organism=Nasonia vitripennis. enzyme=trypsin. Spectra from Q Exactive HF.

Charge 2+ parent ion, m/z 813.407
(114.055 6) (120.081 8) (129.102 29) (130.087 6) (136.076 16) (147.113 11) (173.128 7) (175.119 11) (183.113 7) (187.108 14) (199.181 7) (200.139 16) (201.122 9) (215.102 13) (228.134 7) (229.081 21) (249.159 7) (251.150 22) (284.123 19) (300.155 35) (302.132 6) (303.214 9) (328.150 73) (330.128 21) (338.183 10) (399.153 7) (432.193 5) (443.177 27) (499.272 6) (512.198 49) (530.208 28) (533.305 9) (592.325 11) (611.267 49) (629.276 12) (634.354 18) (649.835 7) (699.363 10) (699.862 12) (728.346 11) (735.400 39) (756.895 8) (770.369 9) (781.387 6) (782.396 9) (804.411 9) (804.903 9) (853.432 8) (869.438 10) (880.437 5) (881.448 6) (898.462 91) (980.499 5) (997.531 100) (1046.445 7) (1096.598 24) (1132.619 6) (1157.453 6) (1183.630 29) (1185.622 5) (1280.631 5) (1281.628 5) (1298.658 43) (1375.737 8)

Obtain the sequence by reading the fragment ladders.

The neutral mass calculated from the precursor m/z 813.407 and charge 2+ is 1624.799 Da.

Reading from the C-terminal end, the y series starts at water plus a proton (19.018):
y1 147.113: +128.095 = K
y2 303.214: +156.101 = R
y4 533.305: +230.091 = a gap that could be E + T, or M + V
y5 634.354: +101.049 = T
y6 735.400: +101.046 = T
y7 898.462: +163.062 = Y
y8 997.531: +99.069 = V
y9 1096.598: +99.067 = V
y10 1183.630: +87.032 = S
y11 1298.658: +115.028 = D
Mass difference, last y ion to MH+: 327.15 = a gap, left open

From a start of one proton (1.007), the b ions read from the N-terminal end:
b1 114.055: +113.048 = A with the terminal +42.01
b2 229.081: +115.026 = D
b3 328.150: +99.069 = V
b4 443.177: +115.027 = D
b5 530.208: +87.031 = S
b6 629.276: +99.068 = V
b7 728.346: +99.070 = V

Combined: [Acetyl]-ADVDSVVYTT[230.091]RK. These steps give only the mass of each gap.

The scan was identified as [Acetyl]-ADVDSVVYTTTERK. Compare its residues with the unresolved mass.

The gap of 230.091 is TE, calculated 230.090.
Total: 1624.794 Da calculated, 1624.799 Da from the precursor.

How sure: confident, 99%
Explained peaks: 114.055 = b1; 129.102 = y1-H2O; 130.087 = y1-NH3; 136.076 = imm(Y); 147.113 = y1; 187.108 = int SV; 215.102 = int DV; 229.081 = b2; 284.123 = int VDS-H2O; 300.155 = a3; 302.132 = int VDS; 303.214 = y2; 328.150 = b3; 330.128 = int DVD; 443.177 = b4; 499.272 = y8(2+); 512.198 = b5-H2O; 530.208 = b5; 533.305 = y4; 592.325 = y10(2+); 611.267 = b6-H2O; 629.276 = b6; 634.354 = y5; 649.835 = y11(2+); 699.363 = y12(2+); 699.862 = y12(2+) isotope; 728.346 = b7; 735.400 = y6; 898.462 = y7; 980.499 = y8-NH3; 997.531 = y8; 1096.598 = y9; 1183.630 = y10; 1281.628 = y11-NH3; 1298.658 = y11